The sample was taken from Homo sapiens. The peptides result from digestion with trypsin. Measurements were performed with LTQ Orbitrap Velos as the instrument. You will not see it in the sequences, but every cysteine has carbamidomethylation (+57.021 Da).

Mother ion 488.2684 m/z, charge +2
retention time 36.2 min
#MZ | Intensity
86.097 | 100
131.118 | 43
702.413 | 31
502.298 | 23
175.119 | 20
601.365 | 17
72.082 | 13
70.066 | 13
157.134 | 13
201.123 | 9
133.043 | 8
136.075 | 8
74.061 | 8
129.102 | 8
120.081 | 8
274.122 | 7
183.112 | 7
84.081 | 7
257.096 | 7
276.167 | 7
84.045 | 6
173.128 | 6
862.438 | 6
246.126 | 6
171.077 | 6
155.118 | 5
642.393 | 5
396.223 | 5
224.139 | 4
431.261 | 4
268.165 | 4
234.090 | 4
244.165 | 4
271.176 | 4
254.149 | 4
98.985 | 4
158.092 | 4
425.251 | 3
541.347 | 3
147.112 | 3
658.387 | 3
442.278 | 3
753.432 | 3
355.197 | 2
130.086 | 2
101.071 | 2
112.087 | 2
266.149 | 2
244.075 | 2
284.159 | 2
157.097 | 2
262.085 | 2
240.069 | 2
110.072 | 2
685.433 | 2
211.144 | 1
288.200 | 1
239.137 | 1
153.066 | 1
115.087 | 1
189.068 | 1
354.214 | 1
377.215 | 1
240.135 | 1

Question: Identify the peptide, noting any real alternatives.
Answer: LCSLDVLR, 0.98

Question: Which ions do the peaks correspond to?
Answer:
72.082  immonium V
86.097  immonium L/I
112.087  immonium R-NH3
133.043  immonium C(cam)
158.092  y1-NH3
173.128  int SL-CO
175.119  y1
183.112  int SL-H2O
201.123  int SL
246.126  a2
271.176  y2-NH3
274.122  b2
288.200  y2
502.298  y4
702.413  y6
862.438  y7

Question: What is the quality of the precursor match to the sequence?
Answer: Error in ppm: +0.4 (calculated m/z 488.2682).

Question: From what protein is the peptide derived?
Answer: Ubiquitin-associated protein 1-like (UBAP1L, F5GYI3), residues 142 to 149.

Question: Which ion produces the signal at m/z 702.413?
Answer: The ion observed at m/z 702.413 is y6. It represents the last 6 residues (SLDVLR), charge 1+.

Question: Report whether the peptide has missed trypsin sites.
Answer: None.